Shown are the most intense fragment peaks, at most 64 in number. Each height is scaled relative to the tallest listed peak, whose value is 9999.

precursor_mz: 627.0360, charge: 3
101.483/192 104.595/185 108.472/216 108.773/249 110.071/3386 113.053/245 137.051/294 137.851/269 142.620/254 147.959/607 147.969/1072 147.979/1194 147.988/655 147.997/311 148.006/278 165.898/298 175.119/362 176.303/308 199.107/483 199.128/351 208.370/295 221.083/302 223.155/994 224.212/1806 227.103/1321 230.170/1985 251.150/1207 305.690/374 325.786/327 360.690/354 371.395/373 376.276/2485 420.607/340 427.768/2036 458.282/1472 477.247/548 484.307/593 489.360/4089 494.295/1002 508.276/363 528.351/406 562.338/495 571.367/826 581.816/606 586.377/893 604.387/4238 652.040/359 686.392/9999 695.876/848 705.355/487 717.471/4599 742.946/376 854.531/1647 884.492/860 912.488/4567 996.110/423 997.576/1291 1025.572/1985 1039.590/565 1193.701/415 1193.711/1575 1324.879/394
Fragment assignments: imm. H (110.071), internal-PE-CO (199.107), internal-LH-CO (223.155), internal-PE (227.103), cleaved tag (230.170), internal-LH (251.150), y1 (376.276), y5++ (427.768), b1 (458.282), internal-PELH (477.247), y6++ (484.307), y2 (489.360), b2 (571.367), b7++ (581.816), y3-H2O (586.377), y3 (604.387), b3 (686.392), b9++ (695.876), internal-PELHLD (705.355), y4 (717.471), y5 (854.531), a5 (884.492), b5 (912.488), a6 (997.576), b6 (1025.572), y8 (1193.711)
Peptide candidates:
  [TMT6plex]-K[Succinyl]LDPELHLDIK[TMT6plex] | 90%
Theoretical neutral mass: 1878.0868 Da
Mass error: -0.3 ppm
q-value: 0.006
Source protein: Interleukin enhancer-binding factor 2 (ILF2, A0A8C0PY00)
Position in protein: 186-196
Measured neutral mass: 1878.086 Da
Stretches of unproven order: P4-E5

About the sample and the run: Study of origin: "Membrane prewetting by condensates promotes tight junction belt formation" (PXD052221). Sample origin: Canis lupus familiaris. Recorded for this sample: strain: MDCK-II. Digest: trypsin. Source instrument: Orbitrap Fusion Lumos.